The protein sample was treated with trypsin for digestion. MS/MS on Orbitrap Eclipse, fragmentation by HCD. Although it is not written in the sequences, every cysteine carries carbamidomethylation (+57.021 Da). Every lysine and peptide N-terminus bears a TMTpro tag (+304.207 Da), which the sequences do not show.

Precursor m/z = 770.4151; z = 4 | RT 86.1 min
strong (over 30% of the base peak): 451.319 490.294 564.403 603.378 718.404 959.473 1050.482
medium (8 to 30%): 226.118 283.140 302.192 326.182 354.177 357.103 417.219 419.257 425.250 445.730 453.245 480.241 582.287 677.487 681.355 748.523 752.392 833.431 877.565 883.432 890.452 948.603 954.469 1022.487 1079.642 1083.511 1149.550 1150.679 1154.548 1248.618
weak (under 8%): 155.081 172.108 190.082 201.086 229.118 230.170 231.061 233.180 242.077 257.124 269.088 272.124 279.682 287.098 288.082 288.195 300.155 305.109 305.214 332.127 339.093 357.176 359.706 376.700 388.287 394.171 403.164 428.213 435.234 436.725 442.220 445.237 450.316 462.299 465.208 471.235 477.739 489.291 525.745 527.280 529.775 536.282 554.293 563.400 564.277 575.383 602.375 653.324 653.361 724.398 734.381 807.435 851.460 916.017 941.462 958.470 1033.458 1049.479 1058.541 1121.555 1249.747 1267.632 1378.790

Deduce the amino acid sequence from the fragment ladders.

The neutral mass of the precursor (m/z 770.4151, 4+) is 3077.631 Da.

The y ions, taken from the C-terminus, build up from water plus a proton (19.018):
y1 451.319: +432.301 = K(+304.21)
y2 564.403: +113.084 = L/I
y3 677.487: +113.084 = L/I
y4 748.523: +71.036 = A
y5 877.565: +129.042 = E
y6 948.603: +71.038 = A
y7 1079.642: +131.039 = M
y8 1150.679: +71.037 = A
y9 1249.747: +99.068 = V
y10 1378.790: +129.043 = E
Interval from the last y ion to the full peptide (MH+): 1699.85 = a gap of unknown composition

The b ions, taken from the N-terminus, build up from a proton (1.007):
b1 419.257: +418.250 = N with the terminal +304.21
b2 490.294: +71.037 = A
b3 603.378: +113.084 = L/I
b4 718.404: +115.026 = D
b5 833.431: +115.027 = D
b6 890.452: +57.021 = G
b7 1050.482: +160.030 = C(+57.02)
b8 1149.550: +99.068 = V
b9 1248.618: +99.068 = V

Across the two ladders, b 1248.618 to the complement of y 1378.790: 452.24 = a gap of unknown composition

Putting the steps together: NALDDGCVV[452.24]EVAMAEALLK. This is not a full sequence. L stands for leucine or isoleucine, which have the same mass.

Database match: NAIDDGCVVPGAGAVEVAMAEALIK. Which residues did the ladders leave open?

- PGAGAV: calculated 452.238, observed 452.24
Total: 3077.639 Da calculated, 3077.631 Da from the precursor.

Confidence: 99%
Fragment ions: y1 +K (451.319), y2 +I (564.403), y3 +L (677.487), y4 +A (748.523), y5 +E (877.565), y6 +A (948.603), y7 +M (1079.642), y8 +A (1150.679), y9 +V (1249.747), y10 +E (1378.790), y16 2+ (916.017), b1 +N (419.257), b2 +A (490.294), b3 +I (603.378), b4 +D (718.404), b5 +D (833.431), b6 +G (890.452), b7 +C (1050.482), b8 +V (1149.550), b9 +V (1248.618), b7-NH3 (1033.458), a2 (462.299), a3 (575.383), a7 (1022.487), a8 (1121.555), PG internal (155.081), AE internal (201.086), PGA internal (226.118), ID internal (229.118), DD internal (231.061), GAGA internal (257.124), AEA internal (272.124), PGAG internal (283.140), DDG internal (288.082), AID internal (300.155), MAE internal (332.127), PGAGA internal (354.177), GAVE internal (357.176), AMAE internal (403.164), PGAGAV internal (453.245), whole tag (305.214)